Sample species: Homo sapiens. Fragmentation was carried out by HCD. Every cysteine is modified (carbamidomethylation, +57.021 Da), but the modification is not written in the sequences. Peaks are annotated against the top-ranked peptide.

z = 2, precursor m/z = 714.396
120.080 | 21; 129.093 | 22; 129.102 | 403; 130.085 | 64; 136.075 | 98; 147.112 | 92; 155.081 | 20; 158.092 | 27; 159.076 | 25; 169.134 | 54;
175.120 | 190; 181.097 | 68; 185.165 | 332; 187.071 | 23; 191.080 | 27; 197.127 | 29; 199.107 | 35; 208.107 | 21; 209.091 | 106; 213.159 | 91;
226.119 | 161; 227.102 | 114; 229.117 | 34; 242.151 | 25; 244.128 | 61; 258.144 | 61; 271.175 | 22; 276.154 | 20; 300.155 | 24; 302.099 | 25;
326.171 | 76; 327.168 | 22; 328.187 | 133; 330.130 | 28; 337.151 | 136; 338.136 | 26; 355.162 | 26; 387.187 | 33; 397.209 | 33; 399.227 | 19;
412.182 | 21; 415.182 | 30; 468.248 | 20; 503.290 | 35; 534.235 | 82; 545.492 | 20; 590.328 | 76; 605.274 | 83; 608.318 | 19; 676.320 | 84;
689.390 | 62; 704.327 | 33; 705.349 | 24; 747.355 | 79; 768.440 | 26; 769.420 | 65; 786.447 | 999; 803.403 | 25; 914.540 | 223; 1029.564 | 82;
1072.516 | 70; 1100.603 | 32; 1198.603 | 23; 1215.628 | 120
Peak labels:
158.092	y1-NH3
159.076	int DA-CO
169.134	int PV-CO
175.120	y1
185.165	a2
187.071	int DA
197.127	int PV
213.159	b2
229.117	int ID
242.151	int QL
244.128	int DK
271.175	y2-NH3
300.155	int IDA
302.099	int DAD
328.187	b3
399.227	b4
415.182	int IDAD
503.290	y4
590.328	y5
608.318	y11++
689.390	y6
768.440	y7-H2O
769.420	y7-NH3
786.447	y7
914.540	y8
1029.564	y9
1100.603	y10
1198.603	y11-NH3
1215.628	y11
Sequence: VIDADKPVSSQLR
Estimated confidence: firm
Share of listed intensity explained: 56%
Bond coverage: 9 of 12
Protein match: Cytoplasmic dynein 1 heavy chain 1 (DYNC1H1, Q14204)
Protein positions: 124-136
Species: Homo sapiens
Neutral mass: 1426.777 Da